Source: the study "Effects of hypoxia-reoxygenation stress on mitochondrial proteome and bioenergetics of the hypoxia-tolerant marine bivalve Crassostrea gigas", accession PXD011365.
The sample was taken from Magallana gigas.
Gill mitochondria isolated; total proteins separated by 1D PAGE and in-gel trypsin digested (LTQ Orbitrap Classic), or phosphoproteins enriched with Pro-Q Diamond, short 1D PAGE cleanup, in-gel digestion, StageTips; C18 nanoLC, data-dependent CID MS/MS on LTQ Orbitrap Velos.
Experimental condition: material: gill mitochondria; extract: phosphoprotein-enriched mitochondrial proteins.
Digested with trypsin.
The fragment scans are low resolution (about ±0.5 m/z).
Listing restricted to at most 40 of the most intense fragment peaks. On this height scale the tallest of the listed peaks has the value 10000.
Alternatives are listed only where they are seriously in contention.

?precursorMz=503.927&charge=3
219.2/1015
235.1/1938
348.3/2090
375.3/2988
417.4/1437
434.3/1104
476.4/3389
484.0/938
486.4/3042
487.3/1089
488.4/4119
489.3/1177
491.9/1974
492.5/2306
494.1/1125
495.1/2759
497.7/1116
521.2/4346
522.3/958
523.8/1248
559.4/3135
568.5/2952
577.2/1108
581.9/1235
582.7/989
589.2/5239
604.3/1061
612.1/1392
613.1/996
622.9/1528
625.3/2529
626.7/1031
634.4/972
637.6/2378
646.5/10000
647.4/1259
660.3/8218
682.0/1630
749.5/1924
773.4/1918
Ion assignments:
m/z 434.3: y3
m/z 521.2: y4
m/z 634.4: y5
m/z 749.5: y6
m/z 375.3: y6 2+
m/z 646.5: y11 2+
m/z 682.0: y12 2+
m/z 219.2: b2
m/z 495.1: b9 2+
m/z 486.4: b9-H2O 2+
m/z 522.3: y4 M+1
Proposed peptide: FASLKDVDLSQMR (confidence 95%)
Mods: none
Theoretical neutral mass: 1508.7657 Da
Explained intensity: 34%
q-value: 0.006
Precursor neutral mass: 1508.759 Da